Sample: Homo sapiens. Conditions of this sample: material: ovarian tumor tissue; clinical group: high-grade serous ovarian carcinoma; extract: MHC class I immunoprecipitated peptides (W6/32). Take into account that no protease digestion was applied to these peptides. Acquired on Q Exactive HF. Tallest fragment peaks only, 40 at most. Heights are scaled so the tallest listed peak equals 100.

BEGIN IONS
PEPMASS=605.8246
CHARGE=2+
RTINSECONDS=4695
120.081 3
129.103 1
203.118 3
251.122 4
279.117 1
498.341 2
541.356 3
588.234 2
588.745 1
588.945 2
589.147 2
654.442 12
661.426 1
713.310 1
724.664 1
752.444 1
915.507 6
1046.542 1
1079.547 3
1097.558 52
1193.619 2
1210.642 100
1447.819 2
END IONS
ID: FMYDRPLRL (firm)
Mods: none
Elemental formula: C56H87N15O13S
Precursor mass error: +1.5 ppm
Bond coverage: 4 of 8
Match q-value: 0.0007
From protein: Collagen alpha-3(VI) chain (COL6A3, P12111)
Location: 2000-2008
Neutral mass: 1209.635 Da
Assignments:
* 120.081 = Imm-F
* 251.122 = a2
* 279.117 = b2
* 498.341 = y4
* 654.442 = y5
* 713.310 = b5
* 752.444 = y6-NH3
* 915.507 = y7-NH3
* 1046.542 = y8-NH3
* 1079.547 = b8
* 1210.642 = parent